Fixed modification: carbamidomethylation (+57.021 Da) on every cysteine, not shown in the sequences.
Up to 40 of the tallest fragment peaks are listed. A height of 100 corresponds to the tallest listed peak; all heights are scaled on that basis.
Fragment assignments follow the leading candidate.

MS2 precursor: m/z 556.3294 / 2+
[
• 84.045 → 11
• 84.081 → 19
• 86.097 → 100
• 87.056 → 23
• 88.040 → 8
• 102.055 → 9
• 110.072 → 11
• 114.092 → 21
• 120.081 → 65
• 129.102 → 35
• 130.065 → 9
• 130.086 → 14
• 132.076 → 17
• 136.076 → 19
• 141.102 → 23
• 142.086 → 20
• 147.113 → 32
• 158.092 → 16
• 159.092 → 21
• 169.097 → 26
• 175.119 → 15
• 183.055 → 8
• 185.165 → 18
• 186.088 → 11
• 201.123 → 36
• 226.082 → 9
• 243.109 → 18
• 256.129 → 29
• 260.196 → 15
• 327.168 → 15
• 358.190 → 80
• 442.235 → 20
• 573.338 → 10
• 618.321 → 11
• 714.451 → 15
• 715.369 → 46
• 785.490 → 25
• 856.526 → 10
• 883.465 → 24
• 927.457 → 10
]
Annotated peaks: y1 +K 147.113; y2 +L 260.196; y6 714.451; y7 +A 785.490; y8 +A 856.526; b1 +[Acetyl]-V 142.086; b2 +N 256.129; b3 +A 327.168; y1-H2O 129.102; y1-NH3 130.086; a1 114.092; imm Q-NH3 84.045; imm K-NH3 84.081; imm L/I 86.097; imm N 87.056
Peptide call: [Acetyl]-VNAANVQLLK
Conf.: 99%
Chemical formula: C49H86N14O15
Calculated monoisotopic mass: 1110.6397 Da
Precursor error: +4.1 ppm
Cleavages seen: 6 of 9
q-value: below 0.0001
Observed mass: 1110.644 Da

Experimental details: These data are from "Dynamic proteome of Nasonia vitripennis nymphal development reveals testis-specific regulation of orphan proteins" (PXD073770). Sample organism: Nasonia vitripennis. Proteolysis was carried out with trypsin. Data acquired on Q Exactive HF.